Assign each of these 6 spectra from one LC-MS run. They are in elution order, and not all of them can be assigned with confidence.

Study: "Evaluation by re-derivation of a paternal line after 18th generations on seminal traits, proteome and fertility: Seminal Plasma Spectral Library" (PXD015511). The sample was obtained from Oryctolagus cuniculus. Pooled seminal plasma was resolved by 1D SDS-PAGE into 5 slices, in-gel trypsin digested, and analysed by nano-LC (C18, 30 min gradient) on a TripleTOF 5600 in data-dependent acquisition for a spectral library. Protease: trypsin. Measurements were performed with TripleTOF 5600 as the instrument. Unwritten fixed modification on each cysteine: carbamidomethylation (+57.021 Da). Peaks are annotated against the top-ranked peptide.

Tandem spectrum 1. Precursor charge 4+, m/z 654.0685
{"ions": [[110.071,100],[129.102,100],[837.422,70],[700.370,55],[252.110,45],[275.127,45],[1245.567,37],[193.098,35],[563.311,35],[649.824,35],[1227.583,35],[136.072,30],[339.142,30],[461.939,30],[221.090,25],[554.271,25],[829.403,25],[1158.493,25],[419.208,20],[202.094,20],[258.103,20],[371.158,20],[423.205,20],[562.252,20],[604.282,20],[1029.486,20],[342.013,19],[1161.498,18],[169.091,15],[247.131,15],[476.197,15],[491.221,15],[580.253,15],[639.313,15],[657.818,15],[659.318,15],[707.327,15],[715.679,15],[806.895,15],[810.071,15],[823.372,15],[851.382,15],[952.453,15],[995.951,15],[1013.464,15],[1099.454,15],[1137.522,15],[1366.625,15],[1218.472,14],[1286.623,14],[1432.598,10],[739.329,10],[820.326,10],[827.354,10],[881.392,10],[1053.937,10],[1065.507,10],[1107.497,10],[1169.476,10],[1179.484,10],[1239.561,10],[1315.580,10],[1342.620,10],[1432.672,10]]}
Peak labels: nothing assigned
Plausible peptides: no reliable match

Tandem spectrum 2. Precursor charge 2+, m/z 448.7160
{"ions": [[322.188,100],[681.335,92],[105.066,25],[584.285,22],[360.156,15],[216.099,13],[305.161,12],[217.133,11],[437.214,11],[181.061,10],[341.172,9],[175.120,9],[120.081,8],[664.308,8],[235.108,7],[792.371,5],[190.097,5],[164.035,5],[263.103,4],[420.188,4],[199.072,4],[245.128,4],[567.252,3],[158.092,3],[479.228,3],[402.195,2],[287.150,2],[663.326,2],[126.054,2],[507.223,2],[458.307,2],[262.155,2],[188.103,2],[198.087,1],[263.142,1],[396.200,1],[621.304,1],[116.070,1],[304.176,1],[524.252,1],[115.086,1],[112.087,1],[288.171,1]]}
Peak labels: {"175.120": "y_1", "322.188": "y_2", "437.214": "y_3", "584.285": "y_4", "681.335": "y_5", "341.172": "y_5^2", "216.099": "b_2", "158.092": "y_1-17", "304.176": "y_2-18", "305.161": "y_2-17", "420.188": "y_3-17", "567.252": "y_4-17", "663.326": "y_5-18", "664.308": "y_5-17", "792.371": "y_6-17", "396.200": "y_6-18^2", "198.087": "b_2-18", "199.072": "b_2-17", "188.103": "a_2", "217.133": "int. PF-28", "235.108": "int. FD-28", "245.128": "int. PF", "263.103": "int. FD", "360.156": "int. PFD", "507.223": "int. PFDF", "112.087": "imm. R-17", "120.081": "imm. F"}
Plausible peptides:
1. SQPFDFR: 90%
Intensity explained: 85%; Backbone bonds with an ion: 5 of 6; Taxon: Oryctolagus cuniculus

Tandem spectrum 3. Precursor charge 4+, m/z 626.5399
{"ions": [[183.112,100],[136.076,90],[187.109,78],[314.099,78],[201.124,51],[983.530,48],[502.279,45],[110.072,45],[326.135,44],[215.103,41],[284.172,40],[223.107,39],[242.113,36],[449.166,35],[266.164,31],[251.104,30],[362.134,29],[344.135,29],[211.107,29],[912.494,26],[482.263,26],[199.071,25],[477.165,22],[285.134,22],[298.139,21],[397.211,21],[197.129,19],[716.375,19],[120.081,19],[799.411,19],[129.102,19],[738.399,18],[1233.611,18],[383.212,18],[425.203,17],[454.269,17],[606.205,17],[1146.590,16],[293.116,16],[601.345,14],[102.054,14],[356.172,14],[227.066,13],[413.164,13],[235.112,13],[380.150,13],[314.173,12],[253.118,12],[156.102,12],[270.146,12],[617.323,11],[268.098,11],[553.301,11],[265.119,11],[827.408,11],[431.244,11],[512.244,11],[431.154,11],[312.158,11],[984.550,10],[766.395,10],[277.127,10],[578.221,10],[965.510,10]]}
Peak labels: nothing assigned
Plausible peptides: unassigned

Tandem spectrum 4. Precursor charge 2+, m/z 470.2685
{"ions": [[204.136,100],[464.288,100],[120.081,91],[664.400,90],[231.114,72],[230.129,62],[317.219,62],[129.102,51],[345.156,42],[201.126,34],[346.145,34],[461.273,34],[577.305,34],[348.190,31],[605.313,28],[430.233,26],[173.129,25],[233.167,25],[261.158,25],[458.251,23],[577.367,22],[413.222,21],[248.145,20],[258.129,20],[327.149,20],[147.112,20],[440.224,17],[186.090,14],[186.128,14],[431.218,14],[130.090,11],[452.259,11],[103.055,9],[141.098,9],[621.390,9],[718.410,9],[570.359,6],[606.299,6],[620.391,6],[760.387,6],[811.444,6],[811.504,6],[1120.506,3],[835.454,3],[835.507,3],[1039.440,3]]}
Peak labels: {"147.112": "y_1", "204.136": "y_2", "317.219": "y_3", "464.288": "y_4", "577.367": "y_5", "664.400": "y_6", "129.102": "y_1-18", "345.156": "b_3-18", "346.145": "b_3-17", "605.313": "b_5-18", "606.299": "b_5-17", "233.167": "int. LF-28", "261.158": "int. LF", "348.190": "int. FSL", "461.273": "int. SLFL", "120.081": "imm. F"}
Plausible peptides:
1. QFSLFLGK: 98%
Intensity explained: 60%; Backbone bonds with an ion: 6 of 7; Taxon: Oryctolagus cuniculus

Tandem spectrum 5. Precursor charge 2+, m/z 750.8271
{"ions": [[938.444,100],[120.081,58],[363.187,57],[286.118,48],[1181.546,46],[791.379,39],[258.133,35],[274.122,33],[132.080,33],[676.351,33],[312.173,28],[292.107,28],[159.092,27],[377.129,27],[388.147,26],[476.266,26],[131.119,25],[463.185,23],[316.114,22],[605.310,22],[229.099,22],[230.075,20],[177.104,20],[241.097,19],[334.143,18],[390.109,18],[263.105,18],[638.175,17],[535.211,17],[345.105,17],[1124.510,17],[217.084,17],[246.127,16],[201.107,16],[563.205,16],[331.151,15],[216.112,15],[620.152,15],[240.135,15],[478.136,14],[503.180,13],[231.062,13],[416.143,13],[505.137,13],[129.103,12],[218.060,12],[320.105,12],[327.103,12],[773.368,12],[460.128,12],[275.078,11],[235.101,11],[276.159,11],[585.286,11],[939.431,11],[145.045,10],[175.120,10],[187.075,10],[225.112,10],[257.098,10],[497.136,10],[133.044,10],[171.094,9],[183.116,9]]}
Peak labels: nothing assigned
Plausible peptides: unknown

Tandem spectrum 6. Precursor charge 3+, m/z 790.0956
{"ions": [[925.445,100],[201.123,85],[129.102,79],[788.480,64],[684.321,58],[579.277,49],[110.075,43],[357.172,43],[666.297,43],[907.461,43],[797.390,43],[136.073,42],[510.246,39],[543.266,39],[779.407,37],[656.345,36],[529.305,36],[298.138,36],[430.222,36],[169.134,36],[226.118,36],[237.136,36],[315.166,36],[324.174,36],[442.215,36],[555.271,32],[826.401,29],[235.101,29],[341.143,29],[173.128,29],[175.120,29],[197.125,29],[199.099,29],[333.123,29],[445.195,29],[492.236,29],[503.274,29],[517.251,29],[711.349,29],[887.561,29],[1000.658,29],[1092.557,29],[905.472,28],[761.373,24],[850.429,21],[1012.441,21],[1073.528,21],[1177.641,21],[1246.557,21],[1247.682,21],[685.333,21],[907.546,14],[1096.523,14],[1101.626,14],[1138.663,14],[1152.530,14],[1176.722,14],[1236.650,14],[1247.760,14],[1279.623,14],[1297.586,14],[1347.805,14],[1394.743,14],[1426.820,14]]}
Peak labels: {"788.480": "y_7", "887.561": "y_8", "1000.658": "y_9", "1247.682": "y_11", "237.136": "b_2", "510.246": "b_4", "684.321": "b_6", "797.390": "b_7", "925.445": "b_8", "129.102": "y_1-18", "1426.820": "y_13-17", "492.236": "b_4-18", "579.277": "b_5-18", "666.297": "b_6-18", "656.345": "int. PVCSLV"}
Plausible peptides:
1. VHSWSSLQPVCSLVTSQLVIK: 90%
Intensity explained: 33%; Backbone bonds with an ion: 9 of 20; Taxon: Oryctolagus cuniculus